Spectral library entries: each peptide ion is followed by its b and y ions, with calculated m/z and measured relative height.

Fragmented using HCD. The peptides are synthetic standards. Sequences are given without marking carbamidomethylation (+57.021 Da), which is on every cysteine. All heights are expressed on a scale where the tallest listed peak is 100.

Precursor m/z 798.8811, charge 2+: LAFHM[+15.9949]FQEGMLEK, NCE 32
147.1128=100 (y1+)
185.1284=36 (b2+)
276.1554=40 (y2+)
389.2395=47 (y3+)
469.2558=44 (b4+)
539.2448=41 (b9++)
577.3014=37 (y5+)
616.2912=25 (b5+)
633.2863=79 (y10++)
706.3440=21 (y6+)
706.8205=27 (y11++)
742.3391=16 (y12++)
763.3596=13 (b6+)
834.4026=29 (y7+)
891.4182=17 (b7+)
981.4710=58 (y8+)
1077.4822=32 (b9+)
1128.5063=36 (y9+)
1208.5227=35 (b10+)
1265.5653=24 (y10+)
1412.6337=11 (y11+)

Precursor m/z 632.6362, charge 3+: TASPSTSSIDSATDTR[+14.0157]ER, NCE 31
173.0921=29 (b2+)
175.1190=3 (y1+)
260.1241=10 (b3+)
288.1666=9 (y4++)
475.2385=14 (y8++)
532.7520=5 (y9++)
589.2940=6 (y10++)
632.8101=19 (y11++)
676.3260=31 (y12++)
726.8499=40 (y13++)
770.3659=62 (y14++)
791.4006=2 (y6+)
818.8923=100 (y15++)
862.4083=59 (y16++)
897.9269=5 (y17++)
949.4697=4 (y8+)

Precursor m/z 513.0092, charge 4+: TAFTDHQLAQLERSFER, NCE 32
173.0921=19 (b2+)
175.1190=6 (y1+)
347.6852=2 (y5++)
468.7485=2 (y7++)
505.2672=21 (y12+++)
532.7778=5 (y8++)
538.2620=4 (y4+)
543.6095=13 (y13+++)
568.2964=16 (y9++)
577.2921=30 (y14+++)
624.8384=26 (y10++)
626.3149=100 (y15+++)
649.9939=22 (y16+++)
688.8677=29 (y11++)
694.3631=2 (y5+)
757.3972=14 (y12++)
814.9106=14 (y13++)
865.4344=9 (y14++)

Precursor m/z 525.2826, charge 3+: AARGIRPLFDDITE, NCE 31
148.0604=25 (y1+)
249.1081=18 (y2+)
549.3143=8 (b10++)
606.8278=100 (b11++)
663.3699=35 (b12++)
713.8937=22 (b13++)

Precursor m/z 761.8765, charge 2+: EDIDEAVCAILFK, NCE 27
147.1128=15 (y1+)
245.0768=89 (b2+)
294.1812=30 (y2+)
358.1609=20 (b3+)
407.2653=45 (y3+)
473.1878=15 (b4+)
520.3494=16 (y4+)
591.3865=16 (y5+)
602.2304=11 (b5+)
639.8417=4 (y11++)
673.2675=15 (b6+)
751.4171=94 (y6+)
772.3359=7 (b7+)
850.4855=90 (y7+)
921.5226=100 (y8+)
932.3666=2 (b8+)
1003.4037=6 (b9+)
1050.5652=49 (y9+)
1116.4878=7 (b10+)
1165.5922=97 (y10+)
1229.5718=2 (b11+)
1278.6763=16 (y11+)
1393.7031=2 (y12+)

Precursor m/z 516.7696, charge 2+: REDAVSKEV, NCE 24
247.1288=9 (y2+)
375.2238=5 (y3+)
393.7089=7 (b7++)
401.1779=7 (b3+)
458.2302=100 (b8++)
462.2558=7 (y4+)
472.2150=3 (b4+)
571.2834=23 (b5+)
632.3614=7 (y6+)
658.3155=24 (b6+)
786.4105=42 (b7+)

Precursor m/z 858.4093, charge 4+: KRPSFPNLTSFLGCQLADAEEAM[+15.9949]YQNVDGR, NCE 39
175.1190=21 (y1+)
232.1404=100 (y2+)
285.2033=9 (b2+)
347.1674=30 (y3+)
357.2083=2 (b6++)
414.2298=3 (b7++)
446.2358=15 (y4+)
470.7718=5 (b8++)
521.2957=4 (b9++)
560.2787=48 (y5+)
564.8116=5 (b10++)
616.3566=17 (b5+)
638.3458=9 (b11++)
688.3373=31 (y6+)
694.8879=10 (b12++)
723.3986=9 (b13++)
803.4139=5 (b14++)
827.4523=10 (b7+)
851.4006=50 (y7+)
867.4432=15 (b15++)
923.9853=5 (b16++)
940.5363=7 (b8+)
959.5038=3 (b17++)
998.4360=6 (y8+)
1017.0173=7 (b18++)
1041.5840=4 (b9+)
1052.5359=5 (b19++)
1117.0571=4 (b20++)
1275.6844=7 (b11+)
1388.7686=6 (b12+)
1445.7899=4 (b13+)

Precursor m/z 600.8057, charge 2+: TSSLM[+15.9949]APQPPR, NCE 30
175.1190=6 (y1+)
189.0870=9 (b2+)
272.1717=4 (y2+)
276.1190=8 (b3+)
297.6715=7 (y5++)
369.2245=53 (y3+)
389.2031=5 (b4+)
406.7078=9 (y7++)
463.2498=7 (y8++)
497.2831=4 (y4+)
506.7658=1 (y9++)
536.2385=3 (b5+)
550.2819=1 (y10++)
594.3358=100 (y5+)
607.2756=4 (b6+)
665.3729=72 (y6+)
812.4083=56 (y7+)
832.3869=3 (b8+)
925.4924=9 (y8+)
1012.5244=17 (y9+)

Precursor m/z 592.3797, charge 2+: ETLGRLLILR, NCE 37
175.1190=100 (y1+)
231.0975=18 (b2+)
288.2030=17 (y2+)
392.2398=2 (b7++)
392.2818=2 (y6++)
401.2871=16 (y3+)
420.7925=5 (y7++)
477.3346=9 (y8++)
514.3712=25 (y4+)
527.8584=53 (y9++)
557.3042=14 (b5+)
627.4552=46 (y5+)
670.3882=9 (b6+)
783.4723=34 (b7+)
840.5778=2 (y7+)
896.5564=43 (b8+)
1009.6404=28 (b9+)

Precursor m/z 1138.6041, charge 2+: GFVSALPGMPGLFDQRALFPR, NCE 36
175.1190=28 (y1+)
205.0972=42 (b2+)
272.1717=39 (y2+)
304.1656=36 (b3+)
391.1976=34 (b4+)
419.2401=17 (y3+)
462.2347=36 (b5+)
532.3242=10 (y4+)
575.3188=14 (b6+)
603.3613=31 (y5+)
708.8909=37 (y12++)
774.4112=8 (y13++)
851.4483=81 (y15++)
860.4335=7 (b9+)
887.5210=100 (y7+)
907.9904=8 (y16++)
943.5089=10 (y17++)
987.0249=10 (y18++)
1416.7747=15 (y12+)
1604.8365=7 (y14+)
1701.8894=24 (y15+)

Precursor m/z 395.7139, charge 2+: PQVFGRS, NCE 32
106.0499=4 (y1+)
226.1186=48 (b2+)
233.6241=2 (y4++)
262.1510=1 (y2+)
319.1725=16 (y3+)
325.1870=4 (b3+)
466.2408=52 (y4+)
529.2769=1 (b5+)
565.3093=100 (y5+)
693.3679=79 (y6+)

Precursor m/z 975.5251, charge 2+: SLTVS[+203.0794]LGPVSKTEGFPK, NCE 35
147.1128=5 (y1+)
201.1234=52 (b2+)
244.1656=62 (y2+)
302.1711=48 (b3+)
391.2340=7 (y3+)
401.2395=5 (b4+)
448.2554=15 (y4+)
545.3006=11 (y10++)
573.8113=15 (y11++)
577.2980=10 (y5+)
630.3533=8 (y12++)
678.3457=23 (y6+)
806.4407=13 (y7+)
875.4671=10 (y15++)
893.4727=26 (y8+)
992.5411=4 (y9+)
1089.5939=57 (y10+)
1146.6154=100 (y11+)
1259.6995=27 (y12+)
1549.8108=2 (y13+)

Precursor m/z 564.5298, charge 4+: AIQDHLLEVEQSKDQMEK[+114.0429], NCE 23
185.1284=16 (b2+)
261.1557=19 (y1+)
313.1870=2 (b3+)
339.6821=2 (b6++)
382.6658=2 (y5++)
390.1983=8 (y2+)
396.2242=3 (b7++)
445.8785=5 (y10+++)
460.7455=9 (b8++)
490.2293=8 (y7++)
510.2797=4 (b9++)
521.2388=6 (y3+)
554.2586=11 (y8++)
564.2820=100 (y13+++)
574.8010=6 (b10++)
609.9684=2 (y14+++)
618.7799=14 (y9++)
648.3107=13 (y15+++)
649.2974=6 (y4+)
668.3141=14 (y10++)
678.3569=7 (b6+)
690.9969=79 (y16+++)
728.6915=6 (y17+++)
732.8354=15 (y11++)
764.3243=3 (y5+)
791.4410=6 (b7+)
867.9365=5 (b15++)
920.4836=21 (b8+)
979.4513=4 (y7+)
1019.5520=7 (b9+)